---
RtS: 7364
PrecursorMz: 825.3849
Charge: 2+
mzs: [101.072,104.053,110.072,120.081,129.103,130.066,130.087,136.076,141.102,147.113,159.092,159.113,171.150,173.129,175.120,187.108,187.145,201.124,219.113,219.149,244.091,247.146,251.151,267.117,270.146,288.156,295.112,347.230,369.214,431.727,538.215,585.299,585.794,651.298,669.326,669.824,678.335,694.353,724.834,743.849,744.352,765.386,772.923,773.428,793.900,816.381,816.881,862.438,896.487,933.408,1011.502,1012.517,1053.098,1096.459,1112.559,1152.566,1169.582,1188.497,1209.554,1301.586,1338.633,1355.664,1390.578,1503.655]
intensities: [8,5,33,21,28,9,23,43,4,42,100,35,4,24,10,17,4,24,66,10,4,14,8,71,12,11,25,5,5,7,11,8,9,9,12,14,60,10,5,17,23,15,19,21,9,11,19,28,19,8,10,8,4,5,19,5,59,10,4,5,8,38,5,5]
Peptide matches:
1. YMWGTDTYRESIK - 0.99
Chemical formula: C74H108N18O23S | Theoretical neutral mass: 1648.7555 Da | Intensity explained: 61% | Cleavages seen: 8 of 12 | From protein: Ubiquitin conjugation factor E4 A (UBE4A, Q14139) | Protein's organism: Homo sapiens
Assigned peaks: imm M = 104.053, y1-H2O = 129.103, y1-NH3 = 130.087, imm Y = 136.076, y1 = 147.113, imm W = 159.092, SI-CO internal = 173.129, SI internal = 201.124, a2 = 267.117, b2 = 295.112, y3 = 347.230, b4 = 538.215, y10++ = 585.299, y11-H2O++ = 669.326, y11-NH3++ = 669.824, y11++ = 678.335, y12++ = 743.849, y12++ M+1 = 744.352, p-H2O++ = 816.381, p-NH3++ = 816.881, y7 = 896.487, y9 = 1112.559, y10-NH3 = 1152.566, y10 = 1169.582, y11-NH3 = 1338.633, y11 = 1355.664, b11 = 1390.578, b12 = 1503.655

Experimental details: In terms of species, the sample is from Homo sapiens. Sample details: material: cells; extract: HLA class I bound peptides (immunoprecipitation); fraction: SCX fraction 3. Ion dissociation was performed by HCD.